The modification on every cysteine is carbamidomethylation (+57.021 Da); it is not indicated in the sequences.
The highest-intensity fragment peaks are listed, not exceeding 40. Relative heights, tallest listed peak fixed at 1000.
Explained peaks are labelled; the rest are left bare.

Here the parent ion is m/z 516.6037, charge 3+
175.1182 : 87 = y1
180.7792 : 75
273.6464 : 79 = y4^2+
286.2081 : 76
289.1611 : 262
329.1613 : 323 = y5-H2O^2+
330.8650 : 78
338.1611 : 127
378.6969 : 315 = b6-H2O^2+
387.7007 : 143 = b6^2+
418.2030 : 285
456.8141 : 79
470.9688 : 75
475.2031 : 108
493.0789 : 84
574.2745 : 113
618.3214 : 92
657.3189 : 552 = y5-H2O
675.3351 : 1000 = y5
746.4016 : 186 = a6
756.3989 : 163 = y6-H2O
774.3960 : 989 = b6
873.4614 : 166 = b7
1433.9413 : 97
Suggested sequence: RDFLNQVEEELR - 0.75; else none of these - 0.25
Measured neutral mass: 1546.789 Da

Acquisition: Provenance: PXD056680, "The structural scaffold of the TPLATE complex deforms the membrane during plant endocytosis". Sample from Arabidopsis thaliana. The study determines the structure and flexibility of the plant TPLATE endocytic complex by integrative structural approaches including crosslinking mass spectrometry. Proteins were proteolysed with trypsin.